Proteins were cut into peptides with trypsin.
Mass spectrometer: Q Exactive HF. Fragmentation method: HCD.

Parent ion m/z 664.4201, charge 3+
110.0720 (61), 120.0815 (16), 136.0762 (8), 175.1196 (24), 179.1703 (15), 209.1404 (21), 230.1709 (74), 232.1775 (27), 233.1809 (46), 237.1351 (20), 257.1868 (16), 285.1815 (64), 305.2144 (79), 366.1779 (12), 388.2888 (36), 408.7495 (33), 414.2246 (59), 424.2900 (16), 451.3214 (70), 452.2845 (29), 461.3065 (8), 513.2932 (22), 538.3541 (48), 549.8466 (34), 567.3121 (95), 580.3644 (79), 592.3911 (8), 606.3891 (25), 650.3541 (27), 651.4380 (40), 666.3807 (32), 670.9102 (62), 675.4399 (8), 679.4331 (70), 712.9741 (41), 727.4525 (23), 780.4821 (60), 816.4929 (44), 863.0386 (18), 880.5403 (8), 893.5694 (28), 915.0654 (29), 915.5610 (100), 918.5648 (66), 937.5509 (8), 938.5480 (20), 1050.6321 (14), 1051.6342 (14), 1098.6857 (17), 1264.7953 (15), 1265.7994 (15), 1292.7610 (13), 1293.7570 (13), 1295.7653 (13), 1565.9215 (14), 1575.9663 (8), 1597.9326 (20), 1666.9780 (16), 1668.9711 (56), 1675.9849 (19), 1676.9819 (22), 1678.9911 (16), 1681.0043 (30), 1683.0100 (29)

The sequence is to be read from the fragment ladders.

Converting the precursor at m/z 664.4201 (3+) to neutral mass gives 1990.238 Da.

y ladder from the C-terminus, baseline water + proton = 19.018:
y2 538.3541: +519.3363 = a mass that would fit K(+304.21) + S
y3 651.4380: +113.0839 = L/I
y4 780.4821: +129.0441 = E
y5 893.5694: +113.0873 = L/I
Step from the last y ion to MH+: 1097.68 = residues left unassigned

From a start of one proton (1.007), the b ions read from the N-terminal end:
b1 452.2845: +451.2772 = F with the terminal +304.21
b2 567.3121: +115.0276 = D
b3 666.3807: +99.0686 = V
b4 1098.6857: +432.3050 = K(+304.21)

Combined: [TMTpro]-FDVK[TMTpro]LEL<519.3363>. These steps give only the mass of each gap. L stands for leucine or isoleucine, which have the same mass.

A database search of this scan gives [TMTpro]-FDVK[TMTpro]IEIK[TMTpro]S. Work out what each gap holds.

519.3363 = K[TMTpro]S (calculated 519.334)
Calculated mass 1990.228 Da; observed 1990.238 Da.

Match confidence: near certain, 99%
Fragment ions: 567.3121 b2, 305.2144 cleaved tag, 670.9102 b6(2+), 780.4821 y4, 538.3541 y2, 712.9741 y7(2+), 651.4380 y3, 549.8466 b4(2+), 666.3807 b3, 452.2845 b1, 893.5694 y5, 606.3891 b5(2+), 727.4525 b7(2+), 1098.6857 b4, 424.2900 a1, 120.0815 immonium F, 675.4399 internal K[TMTpro]IE